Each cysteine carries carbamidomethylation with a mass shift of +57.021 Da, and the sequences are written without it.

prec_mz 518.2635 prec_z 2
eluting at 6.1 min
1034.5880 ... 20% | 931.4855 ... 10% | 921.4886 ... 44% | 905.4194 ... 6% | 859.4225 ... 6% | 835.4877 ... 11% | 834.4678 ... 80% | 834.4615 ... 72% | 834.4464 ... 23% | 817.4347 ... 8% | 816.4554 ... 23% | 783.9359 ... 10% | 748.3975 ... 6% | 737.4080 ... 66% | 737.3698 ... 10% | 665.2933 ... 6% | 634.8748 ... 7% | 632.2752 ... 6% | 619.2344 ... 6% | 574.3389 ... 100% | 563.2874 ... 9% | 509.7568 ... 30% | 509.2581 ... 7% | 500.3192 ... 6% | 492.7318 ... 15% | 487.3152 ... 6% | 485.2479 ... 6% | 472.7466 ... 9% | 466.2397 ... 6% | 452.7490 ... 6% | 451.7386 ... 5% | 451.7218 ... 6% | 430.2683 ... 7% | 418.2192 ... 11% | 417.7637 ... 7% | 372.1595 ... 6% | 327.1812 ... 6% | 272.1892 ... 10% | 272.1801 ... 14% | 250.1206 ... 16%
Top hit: NSPYSSKPR (fairly confident)
Modifications: none
Monoisotopic mass: 1034.5145 Da
Precursor error: -2.0 ppm
Matched intensity: 40%
Backbone bonds with an ion: 4 of 8
Residues the ladder does not order: S5-R9
Marked peaks: 574.3389: y5, 737.4080: y6, 921.4886: y8, 509.7568: precursor-17^2, 834.4464: y7, 817.4347: y7-17, 509.2581: precursor-18^2, 619.2344: b6-17

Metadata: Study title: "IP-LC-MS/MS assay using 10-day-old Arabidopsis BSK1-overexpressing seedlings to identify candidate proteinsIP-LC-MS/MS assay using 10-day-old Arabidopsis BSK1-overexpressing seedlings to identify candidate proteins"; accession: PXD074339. This sample is of Arabidopsis thaliana origin. Recorded for this sample: material: seedlings; time: 10 days; extract: anti-GFP immunoprecipitation. The peptides result from digestion with trypsin. Fragmentation by CID; spectra measured on timsTOF Pro.